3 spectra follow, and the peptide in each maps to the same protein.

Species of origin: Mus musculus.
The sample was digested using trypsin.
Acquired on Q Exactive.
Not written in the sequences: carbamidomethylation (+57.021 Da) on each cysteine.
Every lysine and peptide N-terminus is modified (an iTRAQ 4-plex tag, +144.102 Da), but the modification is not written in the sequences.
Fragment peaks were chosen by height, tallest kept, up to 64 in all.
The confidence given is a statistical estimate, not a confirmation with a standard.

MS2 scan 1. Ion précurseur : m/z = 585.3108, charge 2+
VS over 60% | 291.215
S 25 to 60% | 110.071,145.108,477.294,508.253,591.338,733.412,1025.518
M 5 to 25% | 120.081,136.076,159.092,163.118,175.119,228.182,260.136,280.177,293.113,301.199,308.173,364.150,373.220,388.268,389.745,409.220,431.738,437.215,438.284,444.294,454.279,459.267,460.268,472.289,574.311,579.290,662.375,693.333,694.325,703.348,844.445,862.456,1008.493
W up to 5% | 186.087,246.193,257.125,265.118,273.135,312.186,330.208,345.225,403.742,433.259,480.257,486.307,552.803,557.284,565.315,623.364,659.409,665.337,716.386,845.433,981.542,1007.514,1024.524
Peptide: YEAANWK
Est. probability: 99%
Competing matches: none
Assigned peaks:
Imm-Y: 136.076
tag ion: 145.108
Imm-W: 159.092
int. AN: 186.087
int. AAN: 257.125
a1: 280.177
y1: 291.215
b1: 308.173
a2: 409.220
b2: 437.215
y2-NH3: 460.268
y2: 477.294
a3: 480.257
b3: 508.253
y3-NH3: 574.311
b4: 579.290
y3: 591.338
y4: 662.375
a5: 665.337
b5: 693.333
y5-NH3: 716.386
y5: 733.412
y6-H2O: 844.445
y6-NH3: 845.433
y6: 862.456

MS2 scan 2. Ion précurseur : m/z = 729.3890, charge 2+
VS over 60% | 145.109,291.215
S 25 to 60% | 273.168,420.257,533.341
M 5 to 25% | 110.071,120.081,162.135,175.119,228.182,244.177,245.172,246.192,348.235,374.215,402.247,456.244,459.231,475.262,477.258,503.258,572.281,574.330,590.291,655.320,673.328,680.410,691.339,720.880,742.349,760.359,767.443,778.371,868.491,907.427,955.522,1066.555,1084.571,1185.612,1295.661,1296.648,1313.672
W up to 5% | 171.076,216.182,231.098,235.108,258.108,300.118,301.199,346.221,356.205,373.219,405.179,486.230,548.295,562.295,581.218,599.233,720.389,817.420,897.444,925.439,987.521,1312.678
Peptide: QTESTSFLEK
Est. probability: 99%
Competing matches: none
Assigned peaks:
Imm-F: 120.081
tag ion: 145.109
int. TE: 231.098
int. SF: 235.108
a1: 245.172
b1: 273.168
y1: 291.215
a2: 346.221
b2-H2O: 356.205
b2: 374.215
y2-H2O: 402.247
y2: 420.257
a3: 475.262
b3-NH3: 486.230
b3: 503.258
y3: 533.341
a4: 562.295
b4-H2O: 572.281
b4: 590.291
b5-H2O: 673.328
y4: 680.410
b5: 691.339
parent-H2O²⁺: 720.389
parent-NH3²⁺: 720.880
b6-H2O: 760.359
y5: 767.443
b6: 778.371
y6: 868.491
a7: 897.444
b7-H2O: 907.427
b7: 925.439
y7: 955.522
y8-H2O: 1066.555
y8: 1084.571
y9: 1185.612

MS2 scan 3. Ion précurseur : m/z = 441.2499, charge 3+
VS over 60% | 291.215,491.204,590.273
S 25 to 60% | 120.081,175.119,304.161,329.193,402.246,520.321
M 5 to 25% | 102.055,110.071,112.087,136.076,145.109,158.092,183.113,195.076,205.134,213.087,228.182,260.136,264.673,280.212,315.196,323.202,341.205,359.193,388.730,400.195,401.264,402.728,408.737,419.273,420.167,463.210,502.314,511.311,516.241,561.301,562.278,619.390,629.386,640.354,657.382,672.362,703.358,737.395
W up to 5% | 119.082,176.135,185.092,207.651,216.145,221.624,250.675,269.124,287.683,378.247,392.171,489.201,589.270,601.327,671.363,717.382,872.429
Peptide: DCAVIVTQK
Est. probability: 99%
Competing matches: none
Assigned peaks:
tag ion: 145.109
b1: 260.136
y1: 291.215
a2: 392.171
y2-H2O: 401.264
y2-NH3: 402.246
y2: 419.273
b2: 420.167
a3: 463.210
b3: 491.204
y3-H2O: 502.314
y3: 520.321
a4: 562.278
b4: 590.273
y4: 619.390
b5: 703.358

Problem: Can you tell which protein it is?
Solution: Proteasome subunit alpha type-6 (Psma6, Q9QUM9).

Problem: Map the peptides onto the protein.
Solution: DCAVIVTQK (46-54), YEAANWK (96-102), QTESTSFLEK (172-181).

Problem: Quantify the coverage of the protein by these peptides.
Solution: Residues covered: 26; residues in the protein: 246; coverage: 11%.